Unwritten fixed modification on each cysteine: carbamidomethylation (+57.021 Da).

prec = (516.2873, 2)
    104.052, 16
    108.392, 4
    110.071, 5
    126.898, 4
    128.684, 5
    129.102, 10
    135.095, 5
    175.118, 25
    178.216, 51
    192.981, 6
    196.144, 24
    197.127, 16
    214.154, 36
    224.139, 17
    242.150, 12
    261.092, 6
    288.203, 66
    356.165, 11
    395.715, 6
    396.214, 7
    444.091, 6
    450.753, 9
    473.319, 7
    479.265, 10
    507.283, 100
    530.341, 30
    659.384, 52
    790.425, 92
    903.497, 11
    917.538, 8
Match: QLMEK(gg)LR (confident)
Modifications: a diglycine remnant of ubiquitin on K5 | Molecular formula: C43H78N14O13S | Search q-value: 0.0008 | Neutral mass: 1030.560 Da
Peak annotations:
ion	m/z
precursor-H2O 2+	507.28
y5	790.43
y2	288.20
y4	659.38
a2	214.15
y3	530.34
y1	175.12
b2-H2O	224.14
immonium M	104.05
b2	242.15
b3-NH3	356.17
y6	903.50
internal ME	261.09
y5 2+	395.72

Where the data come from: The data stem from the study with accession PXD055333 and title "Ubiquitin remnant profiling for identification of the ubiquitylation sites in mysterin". In terms of species, the sample is from Homo sapiens. Protease: trypsin. Acquisition: HCD on Orbitrap Fusion Lumos.